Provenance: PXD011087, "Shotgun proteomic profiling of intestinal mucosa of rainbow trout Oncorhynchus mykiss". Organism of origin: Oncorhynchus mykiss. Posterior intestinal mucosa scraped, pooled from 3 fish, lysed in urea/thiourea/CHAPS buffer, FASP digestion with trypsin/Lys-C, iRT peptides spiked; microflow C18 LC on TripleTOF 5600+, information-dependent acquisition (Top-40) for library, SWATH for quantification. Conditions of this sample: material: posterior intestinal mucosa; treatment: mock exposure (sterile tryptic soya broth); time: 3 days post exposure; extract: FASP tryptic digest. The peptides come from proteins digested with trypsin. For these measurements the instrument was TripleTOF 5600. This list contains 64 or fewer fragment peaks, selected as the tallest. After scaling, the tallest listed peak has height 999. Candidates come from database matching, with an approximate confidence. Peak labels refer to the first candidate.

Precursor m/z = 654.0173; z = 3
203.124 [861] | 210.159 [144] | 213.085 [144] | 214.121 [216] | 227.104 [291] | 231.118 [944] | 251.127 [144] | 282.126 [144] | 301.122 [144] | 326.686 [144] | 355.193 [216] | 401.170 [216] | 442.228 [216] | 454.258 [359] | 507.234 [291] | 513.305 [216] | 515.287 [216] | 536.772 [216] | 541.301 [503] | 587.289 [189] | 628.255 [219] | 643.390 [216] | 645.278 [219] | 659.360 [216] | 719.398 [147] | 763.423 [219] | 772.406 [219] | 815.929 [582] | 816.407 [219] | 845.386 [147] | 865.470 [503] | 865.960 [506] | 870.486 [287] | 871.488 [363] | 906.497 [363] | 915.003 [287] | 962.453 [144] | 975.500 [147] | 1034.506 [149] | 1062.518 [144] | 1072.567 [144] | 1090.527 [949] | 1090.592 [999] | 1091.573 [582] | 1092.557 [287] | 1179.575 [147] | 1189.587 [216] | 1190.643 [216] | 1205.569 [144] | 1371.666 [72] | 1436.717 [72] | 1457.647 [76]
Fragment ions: {"a2": 203.124, "b2": 231.118, "y10-H2O²⁺": 536.772, "internal-PETSTE": 645.278, "y12²⁺": 659.360, "y7": 763.423, "y14²⁺": 772.406, "y15²⁺": 815.929, "y16²⁺": 865.470, "b8": 870.486, "y17-NH3²⁺": 906.497, "y17²⁺": 915.003, "y9-H2O": 975.500, "y10-H2O": 1072.567}
Top candidate: MVVSPEKVPETSTEVVTK (90%)
Modifications: none
Chemical formula: C85H146N20O30S
Mass error: +3.4 ppm
Backbone bonds with an ion: 7 of 17
From protein: 2',3'-cyclic-nucleotide 3'-phosphodiesterase (LOC110538182, A0A8C7P3Z8)
Position in protein: 77-94
Precursor neutral mass: 1959.030 Da
Order not shown by the fragments: P5-E6, K7-V8, P9-T11, S12-K18